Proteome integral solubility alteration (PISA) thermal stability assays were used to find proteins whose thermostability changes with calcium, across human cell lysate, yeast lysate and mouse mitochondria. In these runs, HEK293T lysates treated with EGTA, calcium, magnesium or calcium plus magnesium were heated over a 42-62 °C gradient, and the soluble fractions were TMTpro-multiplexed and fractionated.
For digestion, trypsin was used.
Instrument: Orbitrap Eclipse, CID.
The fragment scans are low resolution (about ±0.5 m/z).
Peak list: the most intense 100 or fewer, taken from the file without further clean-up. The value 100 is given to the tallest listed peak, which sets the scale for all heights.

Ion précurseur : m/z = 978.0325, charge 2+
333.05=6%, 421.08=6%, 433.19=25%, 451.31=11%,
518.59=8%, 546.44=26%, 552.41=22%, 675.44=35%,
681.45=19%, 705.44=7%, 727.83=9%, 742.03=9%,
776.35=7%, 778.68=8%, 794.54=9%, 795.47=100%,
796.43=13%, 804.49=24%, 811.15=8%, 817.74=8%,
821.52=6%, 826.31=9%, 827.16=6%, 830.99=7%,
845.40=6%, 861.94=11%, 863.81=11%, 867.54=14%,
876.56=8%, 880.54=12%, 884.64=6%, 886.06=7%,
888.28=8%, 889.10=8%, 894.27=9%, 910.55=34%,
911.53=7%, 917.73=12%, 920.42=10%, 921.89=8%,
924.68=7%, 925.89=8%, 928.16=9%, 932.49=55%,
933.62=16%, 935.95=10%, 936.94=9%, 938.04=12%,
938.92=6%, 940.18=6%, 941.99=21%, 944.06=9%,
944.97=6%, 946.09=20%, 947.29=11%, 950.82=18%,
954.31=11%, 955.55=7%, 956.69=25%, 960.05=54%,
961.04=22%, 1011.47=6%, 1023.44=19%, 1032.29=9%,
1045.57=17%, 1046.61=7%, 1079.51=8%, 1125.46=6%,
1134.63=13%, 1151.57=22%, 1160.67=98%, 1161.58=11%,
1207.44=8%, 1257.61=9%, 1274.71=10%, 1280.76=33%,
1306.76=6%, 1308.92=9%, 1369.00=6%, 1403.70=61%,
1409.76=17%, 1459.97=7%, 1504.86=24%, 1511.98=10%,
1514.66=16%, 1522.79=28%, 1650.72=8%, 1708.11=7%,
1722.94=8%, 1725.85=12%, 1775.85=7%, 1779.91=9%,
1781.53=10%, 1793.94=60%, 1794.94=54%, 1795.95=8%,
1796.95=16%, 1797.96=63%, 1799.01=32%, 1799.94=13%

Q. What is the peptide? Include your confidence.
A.
#1 [TMTpro]-QLEEQLDNETK[TMTpro], near certain, 99%

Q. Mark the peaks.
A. 433.19 b1, 451.31 y1, 546.44 b2, 552.41 y2, 675.44 b3, 681.45 y3, 705.44 y9^2, 776.35 a4, 795.47 y4, 796.43 y4+i, 804.49 b4, 910.55 y5, 911.53 y5+i, 932.49 b5, 933.62 b5+i, 1045.57 b6, 1046.61 b6+i, 1134.63 y7-17, 1151.57 y7, 1160.67 b7, 1161.58 b7+i, 1257.61 b8-17, 1274.71 b8, 1280.76 y8, 1403.70 b9, 1409.76 y9, 1504.86 b10 or y10-18, 1522.79 y10

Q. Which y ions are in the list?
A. y1, y2, y3, y4, y5, y7, y8, y9 and y10.